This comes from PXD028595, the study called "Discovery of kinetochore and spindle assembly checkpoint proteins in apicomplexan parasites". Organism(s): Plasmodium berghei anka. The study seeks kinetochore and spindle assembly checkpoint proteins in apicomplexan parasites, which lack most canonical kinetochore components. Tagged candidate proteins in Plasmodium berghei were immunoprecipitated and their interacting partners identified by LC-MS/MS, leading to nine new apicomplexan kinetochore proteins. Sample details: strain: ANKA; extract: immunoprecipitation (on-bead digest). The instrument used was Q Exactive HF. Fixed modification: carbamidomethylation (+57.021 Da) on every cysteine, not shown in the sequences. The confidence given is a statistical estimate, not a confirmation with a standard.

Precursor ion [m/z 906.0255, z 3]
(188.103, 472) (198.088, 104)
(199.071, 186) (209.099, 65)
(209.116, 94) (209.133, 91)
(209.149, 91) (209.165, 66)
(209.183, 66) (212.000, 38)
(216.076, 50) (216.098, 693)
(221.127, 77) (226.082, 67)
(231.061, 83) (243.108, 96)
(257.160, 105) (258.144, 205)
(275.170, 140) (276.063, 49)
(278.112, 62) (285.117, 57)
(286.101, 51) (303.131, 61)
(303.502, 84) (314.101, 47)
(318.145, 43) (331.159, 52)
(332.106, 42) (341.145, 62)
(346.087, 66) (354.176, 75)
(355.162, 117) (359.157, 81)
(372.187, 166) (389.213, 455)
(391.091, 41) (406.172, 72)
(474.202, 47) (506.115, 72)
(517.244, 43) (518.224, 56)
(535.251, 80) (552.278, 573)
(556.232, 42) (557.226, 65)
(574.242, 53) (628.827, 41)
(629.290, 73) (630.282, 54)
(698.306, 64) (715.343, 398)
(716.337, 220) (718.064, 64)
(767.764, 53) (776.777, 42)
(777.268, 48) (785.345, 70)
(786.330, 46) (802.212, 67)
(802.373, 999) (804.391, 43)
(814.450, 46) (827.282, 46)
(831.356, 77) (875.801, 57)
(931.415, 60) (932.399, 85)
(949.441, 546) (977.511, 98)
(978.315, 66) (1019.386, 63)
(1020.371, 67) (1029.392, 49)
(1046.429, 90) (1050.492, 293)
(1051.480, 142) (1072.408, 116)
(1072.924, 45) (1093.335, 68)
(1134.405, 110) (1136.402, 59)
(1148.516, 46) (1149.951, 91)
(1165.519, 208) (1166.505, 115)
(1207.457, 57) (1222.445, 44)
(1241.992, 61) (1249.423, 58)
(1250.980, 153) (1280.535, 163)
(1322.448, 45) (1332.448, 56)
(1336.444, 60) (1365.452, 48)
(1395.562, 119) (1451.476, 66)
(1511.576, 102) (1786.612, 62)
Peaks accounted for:
mz,ion
275.170,y2+
389.213,y3+
552.278,y4+
715.343,y5+
802.373,y6+
949.441,y7+
1050.492,y8+
1165.519,y9+
1280.535,y10+
1395.562,y11+
698.306,y11++
1149.951,y19++
1207.457,y20++
1250.980,y21++
216.098,b2+
303.131,b3+
574.242,b6+
931.415,b9+
1046.429,b10+
257.160,y2-H2O+
258.144,y2-NH3+
372.187,y3-NH3+
535.251,y4-NH3+
785.345,y6-NH3+
932.399,y7-NH3+
517.244,y8-NH3++
1148.516,y9-NH3+
827.282,y13-NH3++
1241.992,y21-H2O++
198.088,b2-H2O+
199.071,b2-NH3+
285.117,b3-H2O+
286.101,b3-NH3+
556.232,b6-H2O+
557.226,b6-NH3+
1029.392,b10-NH3+
767.764,b14-NH3++
875.801,b16-NH3++
188.103,a2+
231.061,int(DD)
243.108,int(NQ)
276.063,int(DC)
278.112,int(YN)
314.101,int(DDT-H2O)
332.106,int(DDT)
346.087,int(DDD)
359.157,int(SN(deam)GV)
391.091,int(DDC)
406.172,int(YNQ)
506.115,int(DDCD)
716.337,y5+ iso1
1051.480,y8+ iso1
1166.505,y9+ iso1
Putative peptide: NTSN(deam)GVKNDDCDDDDTFSYYNQK
ID confidence: 0.90
Could also be: NTSNGVKN(deam)DDCDDDDTFSYYNQK 0.10
Modifications: deamidation on N4 | Elemental formula: C110H158N30O49S | Monoisotopic mass: 2715.0515 Da | Explained intensity: 73% | Backbone bonds with an ion: 16 of 22